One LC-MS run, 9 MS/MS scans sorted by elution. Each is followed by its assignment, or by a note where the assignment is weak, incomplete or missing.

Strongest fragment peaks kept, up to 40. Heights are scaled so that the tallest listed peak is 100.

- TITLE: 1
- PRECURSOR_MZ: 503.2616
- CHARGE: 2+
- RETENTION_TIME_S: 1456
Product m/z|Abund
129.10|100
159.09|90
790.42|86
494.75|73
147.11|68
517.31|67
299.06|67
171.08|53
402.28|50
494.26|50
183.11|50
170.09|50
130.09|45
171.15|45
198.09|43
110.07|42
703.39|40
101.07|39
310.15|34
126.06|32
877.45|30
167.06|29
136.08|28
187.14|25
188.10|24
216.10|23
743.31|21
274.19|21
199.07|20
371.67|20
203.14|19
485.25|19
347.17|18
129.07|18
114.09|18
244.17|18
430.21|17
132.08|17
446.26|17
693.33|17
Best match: QSSWDRVK (prob. 99%)
Formula: C43H68N14O14 | Theoretical neutral mass: 1004.5039 Da | Neutral mass: 1004.509 Da
Fragment assignments: 101.07 (a1) | 129.10 (y1-H2O) | 130.09 (y1-NH3) | 147.11 (y1) | 159.09 (Imm-W) | 188.10 (a2) | 198.09 (b2-H2O) | 199.07 (b2-NH3) | 216.10 (b2) | 371.67 (b6-H2O 2+) | 402.28 (y3) | 430.21 (b7 2+) | 494.26 (prec-H2O 2+) | 494.75 (prec-NH3 2+) | 517.31 (y4) | 703.39 (y5) | 743.31 (b6-NH3) | 790.42 (y6) | 877.45 (y7)

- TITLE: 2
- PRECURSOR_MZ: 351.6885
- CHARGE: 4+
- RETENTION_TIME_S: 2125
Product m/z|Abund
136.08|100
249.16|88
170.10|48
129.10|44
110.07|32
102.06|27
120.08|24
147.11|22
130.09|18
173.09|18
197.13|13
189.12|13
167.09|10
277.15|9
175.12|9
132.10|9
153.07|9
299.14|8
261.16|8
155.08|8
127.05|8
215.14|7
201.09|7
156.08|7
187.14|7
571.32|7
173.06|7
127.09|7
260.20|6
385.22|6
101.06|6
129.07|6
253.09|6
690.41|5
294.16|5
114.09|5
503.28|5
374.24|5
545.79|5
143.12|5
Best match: AEIGDEVHVH(+57.02)LK (prob. 20%); else AEIGDEVH(+57.02)VHLK (prob. 20%)
Neutral mass: 1402.725 Da
Fragment assignments (first sequence): 102.06 (Imm-E) | 110.07 (Imm-H) | 129.10 (y1-H2O) | 130.09 (y1-NH3) | 147.11 (y1) | 173.09 (a2) | 201.09 (b2) | 260.20 (y2) | 545.79 (y9 2+) | 690.41 (y5)

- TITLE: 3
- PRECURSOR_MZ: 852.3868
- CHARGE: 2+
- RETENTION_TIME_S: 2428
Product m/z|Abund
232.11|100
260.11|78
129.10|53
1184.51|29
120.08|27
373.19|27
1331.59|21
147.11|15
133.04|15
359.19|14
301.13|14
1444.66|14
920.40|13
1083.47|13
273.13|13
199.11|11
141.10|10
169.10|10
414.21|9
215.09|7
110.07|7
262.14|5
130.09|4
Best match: C(+57.02)VLFTYGGC(+57.02)RGNGN(+0.98)K (prob. 85%); else C(+57.02)VLFTYGGC(+57.02)RGN(+0.98)GNK (prob. 10%)
Formula: C71H110N22O23S2 | Theoretical neutral mass: 1702.7556 Da | Neutral mass: 1702.759 Da
Fragment assignments (first sequence): 120.08 (Imm-F) | 129.10 (y1-H2O) | 130.09 (y1-NH3) | 133.04 (a1) | 147.11 (y1) | 232.11 (a2) | 260.11 (b2) | 262.14 (y2) | 373.19 (b3) | 920.40 (y9) | 1083.47 (y10) | 1184.51 (y11) | 1331.59 (y12) | 1444.66 (y13)

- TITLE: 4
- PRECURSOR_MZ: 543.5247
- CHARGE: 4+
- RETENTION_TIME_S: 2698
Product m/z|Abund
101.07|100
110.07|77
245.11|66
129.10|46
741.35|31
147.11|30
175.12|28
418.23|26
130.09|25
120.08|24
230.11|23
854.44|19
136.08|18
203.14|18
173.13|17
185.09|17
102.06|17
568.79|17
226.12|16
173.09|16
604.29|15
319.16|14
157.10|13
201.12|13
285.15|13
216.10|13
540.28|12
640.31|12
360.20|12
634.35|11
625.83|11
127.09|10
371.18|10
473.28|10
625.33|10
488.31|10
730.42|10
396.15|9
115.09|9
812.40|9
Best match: (+57.02)-AEEEHLGVLGPQLHADVGDK (prob. 30%); else AEEEH(+57.02)LGVLGPQLHADVGDK (prob. 5%)
Neutral mass: 2170.070 Da
Fragment assignments (first sequence): 101.07 (a1) | 102.06 (Imm-E) | 110.07 (Imm-H) | 129.10 (y1-H2O) | 130.09 (y1-NH3) | 147.11 (y1) | 157.10 (internal GV) | 226.12 (internal PQ) | 230.11 (a2) | 245.11 (y2-NH3) | 319.16 (y3) | 371.18 (y7 2+) | 396.15 (internal EEH) | 418.23 (y4) | 540.28 (y10 2+) | 568.79 (y11 2+) | 604.29 (y6) | 625.33 (y12 2+) | 625.83 (y12 2+ 13C) | 741.35 (y7) | 854.44 (y8)

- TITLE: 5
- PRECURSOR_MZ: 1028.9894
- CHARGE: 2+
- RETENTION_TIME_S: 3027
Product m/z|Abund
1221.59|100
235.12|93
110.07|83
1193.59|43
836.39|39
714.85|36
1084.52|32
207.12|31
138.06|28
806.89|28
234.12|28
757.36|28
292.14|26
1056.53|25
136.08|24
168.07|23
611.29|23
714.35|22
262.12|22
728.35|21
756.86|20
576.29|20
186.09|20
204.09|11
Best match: NFASRPYTFHPHGVTYY (prob. 65%); else NFASRPTYFHPHGVTYY (prob. 20%)
Neutral mass: 2055.964 Da
Fragment assignments (first sequence): 110.07 (Imm-H) | 136.08 (Imm-Y) | 207.12 (internal HP-CO) | 234.12 (a2) | 235.12 (internal HP) | 262.12 (b2) | 292.14 (internal PHG) | 576.29 (b5) | 611.29 (b10 2+) | 728.35 (b12 2+) | 756.86 (b13 2+) | 757.36 (b13 2+ 13C) | 1056.53 (a9) | 1084.52 (b9) | 1193.59 (a10) | 1221.59 (b10)

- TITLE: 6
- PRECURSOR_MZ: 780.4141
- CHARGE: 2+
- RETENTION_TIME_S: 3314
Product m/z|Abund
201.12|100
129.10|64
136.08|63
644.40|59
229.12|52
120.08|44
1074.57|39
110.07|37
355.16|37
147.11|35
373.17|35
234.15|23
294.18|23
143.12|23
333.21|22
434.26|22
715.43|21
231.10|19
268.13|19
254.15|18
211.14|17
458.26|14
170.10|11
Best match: DLSGITEEAPLTVSK (prob. 99%)
Formula: C67H114N16O26 | Theoretical neutral mass: 1558.8090 Da | Neutral mass: 1558.814 Da
Fragment assignments: 129.10 (y1-H2O) | 147.11 (y1) | 201.12 (a2) | 211.14 (internal PL) | 229.12 (b2) | 231.10 (internal TE) | 234.15 (y2) | 333.21 (y3) | 355.16 (b4-H2O) | 373.17 (b4) | 434.26 (y4) | 644.40 (y6) | 715.43 (y7) | 1074.57 (y10)

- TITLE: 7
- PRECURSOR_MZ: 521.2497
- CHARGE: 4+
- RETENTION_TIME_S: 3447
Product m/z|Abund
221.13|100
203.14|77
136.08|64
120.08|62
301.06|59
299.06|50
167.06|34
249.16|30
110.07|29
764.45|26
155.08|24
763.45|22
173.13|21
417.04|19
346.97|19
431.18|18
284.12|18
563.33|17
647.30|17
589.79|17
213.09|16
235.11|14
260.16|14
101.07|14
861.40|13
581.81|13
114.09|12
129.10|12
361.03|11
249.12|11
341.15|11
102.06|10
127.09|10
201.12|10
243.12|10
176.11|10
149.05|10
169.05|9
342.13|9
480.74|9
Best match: TFPGEGSLDGLFHRHPDEA (prob. 90%)
Formula: C92H132N26O30 | Theoretical neutral mass: 2080.9603 Da | Neutral mass: 2080.970 Da
Fragment assignments: 102.06 (Imm-E) | 110.07 (Imm-H) | 120.08 (Imm-F) | 221.13 (a2) | 249.12 (b2) | 284.12 (internal PGE) | 341.15 (internal PGEG) | 342.13 (internal PDE) | 431.18 (y4) | 589.79 (y10 2+) | 647.30 (y11 2+) | 861.40 (y7)

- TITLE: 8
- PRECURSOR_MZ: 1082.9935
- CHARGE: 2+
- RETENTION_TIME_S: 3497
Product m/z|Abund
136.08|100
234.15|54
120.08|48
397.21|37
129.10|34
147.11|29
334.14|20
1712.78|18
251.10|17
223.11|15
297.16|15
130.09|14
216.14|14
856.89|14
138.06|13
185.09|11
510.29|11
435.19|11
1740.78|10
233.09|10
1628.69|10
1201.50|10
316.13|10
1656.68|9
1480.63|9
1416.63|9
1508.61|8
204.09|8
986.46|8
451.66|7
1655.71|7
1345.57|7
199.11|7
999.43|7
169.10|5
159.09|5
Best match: YSTTPAQLDSDGSYFLYSK with a sodium ion in place of a proton (+21.982 Da) (unlocalised) (prob. 90%)
Neutral mass: 2163.972 Da
Fragment assignments: 120.08 (Imm-F) | 129.10 (y1-H2O) | 130.09 (y1-NH3) | 136.08 (Imm-Y) | 147.11 (y1) | 169.10 (internal PA) | 199.11 (internal TP) | 216.14 (y2-H2O) | 223.11 (a2) | 233.09 (b2-H2O) | 234.15 (y2) | 251.10 (b2) | 297.16 (internal PAQ) | 334.14 (b3-H2O) | 397.21 (y3) | 435.19 (b4-H2O) | 510.29 (y4) | 856.89 (y15 2+) | 999.43 (b9) | 1201.50 (b11) | 1345.57 (b13) | 1416.63 (y12) | 1480.63 (a14) | 1508.61 (b14) | 1655.71 (b15) | 1712.78 (y15)

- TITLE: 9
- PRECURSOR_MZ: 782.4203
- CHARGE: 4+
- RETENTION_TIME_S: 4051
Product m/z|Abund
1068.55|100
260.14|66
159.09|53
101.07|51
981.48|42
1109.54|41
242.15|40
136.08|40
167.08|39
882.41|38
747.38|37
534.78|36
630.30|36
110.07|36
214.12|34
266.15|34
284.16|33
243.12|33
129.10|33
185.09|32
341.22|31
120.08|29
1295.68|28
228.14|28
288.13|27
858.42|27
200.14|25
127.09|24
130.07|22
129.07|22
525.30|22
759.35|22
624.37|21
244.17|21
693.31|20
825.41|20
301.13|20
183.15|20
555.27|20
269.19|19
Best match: TWTGHIGEVQPSVLQVVNLPIVEHSVC(+57.02)K (prob. 90%)
Formula: C140H224N38O41S | Theoretical neutral mass: 3125.6332 Da | Neutral mass: 3125.652 Da
Fragment assignments: 101.07 (Imm-Q) | 110.07 (Imm-H) | 129.10 (y1-H2O) | 159.09 (Imm-W) | 167.08 (internal PS-H2O) | 185.09 (internal PS) | 200.14 (internal VQ-CO) | 214.12 (internal VN) | 228.14 (internal VQ) | 242.15 (internal LQ) | 260.14 (a2) | 266.15 (internal PSV-H2O) | 284.16 (internal PSV) | 288.13 (b2) | 341.22 (internal VLQ) | 525.30 (internal PSVLQ) | 534.78 (y9 2+) | 555.27 (b10 2+) | 624.37 (internal PSVLQV) | 630.30 (y5) | 759.35 (y6) | 858.42 (y7) | 882.41 (b8) | 981.48 (b9) | 1068.55 (y9) | 1109.54 (b10) | 1295.68 (y11)

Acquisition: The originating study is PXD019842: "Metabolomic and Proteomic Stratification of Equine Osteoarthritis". The sample originates from Equus caballus. Synovial fluid from horses with varying osteoarthritis severity was analysed by label-free proteomics, both native and after ProteoMiner depletion. The study aims to find protein markers that stratify osteoarthritis severity. Recorded for this sample: material: synovial fluid; extract: ProteoMiner depleted. For digestion, trypsin was used. Spectra were acquired on Q Exactive.